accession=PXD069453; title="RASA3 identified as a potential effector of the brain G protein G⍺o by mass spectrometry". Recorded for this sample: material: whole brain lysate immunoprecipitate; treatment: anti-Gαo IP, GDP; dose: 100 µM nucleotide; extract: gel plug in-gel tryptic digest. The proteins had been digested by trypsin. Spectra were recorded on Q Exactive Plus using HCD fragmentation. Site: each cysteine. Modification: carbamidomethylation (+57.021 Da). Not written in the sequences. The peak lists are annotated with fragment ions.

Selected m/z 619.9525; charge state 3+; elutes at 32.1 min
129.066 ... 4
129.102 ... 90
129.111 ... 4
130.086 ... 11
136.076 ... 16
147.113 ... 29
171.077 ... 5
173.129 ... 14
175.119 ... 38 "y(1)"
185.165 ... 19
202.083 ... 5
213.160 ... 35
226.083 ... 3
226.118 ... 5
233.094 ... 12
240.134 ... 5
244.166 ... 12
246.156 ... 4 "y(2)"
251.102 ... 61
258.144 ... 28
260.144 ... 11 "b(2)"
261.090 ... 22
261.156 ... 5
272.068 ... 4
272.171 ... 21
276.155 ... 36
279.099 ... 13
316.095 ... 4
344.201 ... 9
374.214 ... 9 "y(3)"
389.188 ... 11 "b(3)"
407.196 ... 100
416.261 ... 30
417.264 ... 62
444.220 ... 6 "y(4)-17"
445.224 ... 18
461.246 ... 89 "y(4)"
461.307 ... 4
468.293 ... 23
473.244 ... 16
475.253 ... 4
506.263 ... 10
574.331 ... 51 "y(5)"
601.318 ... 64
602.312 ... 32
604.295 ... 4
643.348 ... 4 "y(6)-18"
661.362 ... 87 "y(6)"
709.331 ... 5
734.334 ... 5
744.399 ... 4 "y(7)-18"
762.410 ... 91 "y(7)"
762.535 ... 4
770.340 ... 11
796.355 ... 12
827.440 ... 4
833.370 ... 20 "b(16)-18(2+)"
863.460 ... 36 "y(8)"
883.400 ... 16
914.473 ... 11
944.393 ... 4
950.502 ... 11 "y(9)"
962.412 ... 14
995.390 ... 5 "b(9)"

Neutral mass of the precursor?
1856.836 Da. Working: subtract the proton mass 1.00728 from the m/z, then multiply by 3.

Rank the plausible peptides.
MKEGM[+15.9949]SNNSTTSISQAR (98%)